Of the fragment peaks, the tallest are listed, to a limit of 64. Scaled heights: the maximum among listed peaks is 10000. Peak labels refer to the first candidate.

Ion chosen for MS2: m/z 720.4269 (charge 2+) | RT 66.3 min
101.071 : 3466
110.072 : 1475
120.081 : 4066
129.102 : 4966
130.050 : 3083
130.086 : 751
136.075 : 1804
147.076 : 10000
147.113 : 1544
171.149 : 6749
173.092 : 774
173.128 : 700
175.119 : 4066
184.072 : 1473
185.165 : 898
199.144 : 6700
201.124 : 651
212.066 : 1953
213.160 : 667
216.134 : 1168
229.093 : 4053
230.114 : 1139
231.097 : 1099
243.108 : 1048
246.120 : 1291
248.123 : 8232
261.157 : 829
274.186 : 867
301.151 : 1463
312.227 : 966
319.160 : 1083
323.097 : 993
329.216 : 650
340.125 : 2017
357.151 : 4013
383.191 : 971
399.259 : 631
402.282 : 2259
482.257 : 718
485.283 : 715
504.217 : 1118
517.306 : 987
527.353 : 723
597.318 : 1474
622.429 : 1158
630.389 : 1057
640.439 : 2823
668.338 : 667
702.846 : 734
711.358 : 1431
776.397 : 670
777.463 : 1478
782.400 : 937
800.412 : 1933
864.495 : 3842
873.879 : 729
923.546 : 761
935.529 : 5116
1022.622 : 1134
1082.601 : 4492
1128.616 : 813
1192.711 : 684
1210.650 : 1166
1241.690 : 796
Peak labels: y1 +Q (147.076) | y2 +T (248.123) | y3 +A (319.160) | y8 (800.412) | y11 +SKL (1128.616) | b2 +VV (199.144) | b3 +L (312.227) | b4 +S (399.259) | b5 +K (527.353) | b6 +L (640.439) | b10 (1022.622) | y1-NH3 (130.050) | y2-H2O (230.114) | y2-NH3 (231.097) | y3-H2O (301.151) | y8-H2O (782.400) | b6-H2O (622.429) | a2 (171.149) | internal AT (173.092) | internal LS-CO (173.128) | internal VL-CO (185.165) | internal LS (201.124) | internal VL (213.160) | internal SK (216.134) | internal LSK (329.216) | internal PIGD (383.191) | internal PIGDV (482.257) | imm(Q) (101.071)
Best hit: VVLSKLPIGDVATQ (confidence 99%)
Modified residues: none | Molecular formula: C65H114N16O20 | Bonds covered: 9 of 13 | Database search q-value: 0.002 | Cleavage: one end was not made by the enzyme | Residues the ladder does not order: P7-D10

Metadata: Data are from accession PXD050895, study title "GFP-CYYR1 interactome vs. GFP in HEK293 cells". The sample was taken from Homo sapiens. The sample: strain: HEK293; material: cell lysate; extract: GFP-Trap affinity pull-down. Protein cleavage by trypsin. Acquisition: HCD on Q Exactive HF-X.